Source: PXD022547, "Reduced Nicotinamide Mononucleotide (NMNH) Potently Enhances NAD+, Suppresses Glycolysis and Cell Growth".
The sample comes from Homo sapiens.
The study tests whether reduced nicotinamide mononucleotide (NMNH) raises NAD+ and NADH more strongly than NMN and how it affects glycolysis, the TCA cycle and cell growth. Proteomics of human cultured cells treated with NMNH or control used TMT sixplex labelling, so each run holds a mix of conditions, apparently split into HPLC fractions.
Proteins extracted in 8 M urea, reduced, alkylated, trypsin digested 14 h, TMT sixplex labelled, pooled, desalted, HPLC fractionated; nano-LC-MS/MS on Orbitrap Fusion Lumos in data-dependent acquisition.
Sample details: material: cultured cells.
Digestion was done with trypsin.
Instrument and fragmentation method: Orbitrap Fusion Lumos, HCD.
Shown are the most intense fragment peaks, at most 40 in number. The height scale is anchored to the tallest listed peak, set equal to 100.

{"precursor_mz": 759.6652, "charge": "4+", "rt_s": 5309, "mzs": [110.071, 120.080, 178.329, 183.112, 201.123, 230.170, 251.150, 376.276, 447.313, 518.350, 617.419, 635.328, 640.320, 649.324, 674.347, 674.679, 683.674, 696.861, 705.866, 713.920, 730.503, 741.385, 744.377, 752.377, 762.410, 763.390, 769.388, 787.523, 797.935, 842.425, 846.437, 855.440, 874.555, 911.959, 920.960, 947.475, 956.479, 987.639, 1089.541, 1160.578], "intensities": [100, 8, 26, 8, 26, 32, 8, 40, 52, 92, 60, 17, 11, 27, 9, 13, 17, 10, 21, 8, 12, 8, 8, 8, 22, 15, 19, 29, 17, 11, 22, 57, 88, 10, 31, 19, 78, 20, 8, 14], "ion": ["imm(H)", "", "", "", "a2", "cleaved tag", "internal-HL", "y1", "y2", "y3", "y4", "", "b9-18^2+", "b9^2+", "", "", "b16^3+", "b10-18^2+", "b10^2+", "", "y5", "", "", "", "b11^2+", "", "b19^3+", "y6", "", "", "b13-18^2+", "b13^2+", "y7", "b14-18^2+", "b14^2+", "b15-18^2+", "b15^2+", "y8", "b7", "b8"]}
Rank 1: EVC(cam)DEVK(tmt)AHLLADMAHISGLVAAK(tmt)
Conf.: firm
PTMs: carbamidomethylation on C3, a TMT 6/10/11-plex tag on K7 and a TMT 6/10/11-plex tag on K24 | Molecular formula: C127[13C]8H225N33[15N]2O39S2 | Theoretical neutral mass: 3034.6349 Da | Precursor error: -1.1 ppm | Source protein: Serine hydroxymethyltransferase, mitochondrial (SHMT2, P34897) | Protein positions: 239-262 | Taxon: Homo sapiens